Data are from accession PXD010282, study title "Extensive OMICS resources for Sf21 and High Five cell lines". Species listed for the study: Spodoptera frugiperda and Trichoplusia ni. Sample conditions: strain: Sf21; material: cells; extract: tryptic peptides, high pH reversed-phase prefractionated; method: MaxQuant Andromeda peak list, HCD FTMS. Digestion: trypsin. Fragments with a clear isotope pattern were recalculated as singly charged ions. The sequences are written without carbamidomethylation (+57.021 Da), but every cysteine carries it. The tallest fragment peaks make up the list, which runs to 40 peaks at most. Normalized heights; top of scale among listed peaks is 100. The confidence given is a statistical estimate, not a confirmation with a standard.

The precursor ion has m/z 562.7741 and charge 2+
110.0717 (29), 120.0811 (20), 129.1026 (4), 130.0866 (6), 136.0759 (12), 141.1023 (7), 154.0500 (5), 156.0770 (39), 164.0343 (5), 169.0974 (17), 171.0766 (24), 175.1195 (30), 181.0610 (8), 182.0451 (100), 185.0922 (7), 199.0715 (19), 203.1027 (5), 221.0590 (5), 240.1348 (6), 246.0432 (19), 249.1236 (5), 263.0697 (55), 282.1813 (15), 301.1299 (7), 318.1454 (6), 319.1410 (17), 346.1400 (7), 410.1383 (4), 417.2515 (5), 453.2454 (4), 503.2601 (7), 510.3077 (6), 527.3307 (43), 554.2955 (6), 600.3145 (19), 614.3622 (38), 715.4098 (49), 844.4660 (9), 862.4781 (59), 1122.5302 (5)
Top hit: DM(+15.99)FTSPAALR
Probability correct: 99%
Alternatives: n/a
Modified residues: oxidation on M2
Formula: C48H77N13O16S
Precursor mass error: +0.4 ppm
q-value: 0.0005
Order not fixed by the main ion series: D1-M2, P6-L9
Ion assignments: immonium F 120.0811, internal-PA-CO 141.1023, internal-PA 169.0974, y(1)+ 175.1195, internal-SP 185.0922, b(2)-CH4SO+ 199.0715, internal-PAA 240.1348, internal-FT 249.1236, b(2)+ 263.0697, b(3)-CH4SO+ 346.1400, b(3)+ 410.1383, y(5)-NH3+ 510.3077, y(5)+ 527.3307, y(6)+ 614.3622, y(7)+ 715.4098, y(8)-H2O+ 844.4660, y(8)+ 862.4781